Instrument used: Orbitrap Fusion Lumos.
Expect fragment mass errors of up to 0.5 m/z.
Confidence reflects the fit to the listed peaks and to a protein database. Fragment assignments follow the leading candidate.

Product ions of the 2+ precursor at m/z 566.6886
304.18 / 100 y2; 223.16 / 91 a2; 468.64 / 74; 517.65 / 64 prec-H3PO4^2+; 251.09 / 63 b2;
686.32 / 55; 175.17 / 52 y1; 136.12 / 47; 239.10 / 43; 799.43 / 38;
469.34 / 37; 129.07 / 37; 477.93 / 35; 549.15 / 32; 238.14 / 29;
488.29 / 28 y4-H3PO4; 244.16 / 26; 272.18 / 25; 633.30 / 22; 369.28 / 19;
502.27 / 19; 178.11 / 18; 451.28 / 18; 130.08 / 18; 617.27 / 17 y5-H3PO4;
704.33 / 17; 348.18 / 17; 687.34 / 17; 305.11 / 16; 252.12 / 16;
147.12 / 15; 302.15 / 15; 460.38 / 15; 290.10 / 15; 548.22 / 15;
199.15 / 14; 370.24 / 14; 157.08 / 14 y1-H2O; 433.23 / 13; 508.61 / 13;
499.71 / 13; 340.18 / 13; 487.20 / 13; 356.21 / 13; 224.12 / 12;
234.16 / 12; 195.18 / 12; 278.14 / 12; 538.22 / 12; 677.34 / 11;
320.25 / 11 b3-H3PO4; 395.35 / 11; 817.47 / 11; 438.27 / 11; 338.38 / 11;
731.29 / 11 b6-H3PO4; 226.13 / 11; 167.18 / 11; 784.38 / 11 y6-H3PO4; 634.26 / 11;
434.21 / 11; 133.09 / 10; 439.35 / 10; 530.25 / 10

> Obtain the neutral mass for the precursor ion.
Evaluating 2 × (m/z − 1.00728) gives 1131.363 Da.

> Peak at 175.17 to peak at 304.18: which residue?
The residue mass of glutamate (E) is 129.04, which matches the gap of 129.01.

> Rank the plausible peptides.
HIS(+79.97)ES(+79.97)DER
Match confidence: secure

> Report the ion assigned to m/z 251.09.
At m/z 251.09: b2, corresponding to the first 2 residues (HI), charge 1+.

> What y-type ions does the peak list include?
y1 and y2.

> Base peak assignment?
The m/z 304.18 peak is y2, meaning the last 2 residues (ER), charge 1+.

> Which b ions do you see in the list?
b2.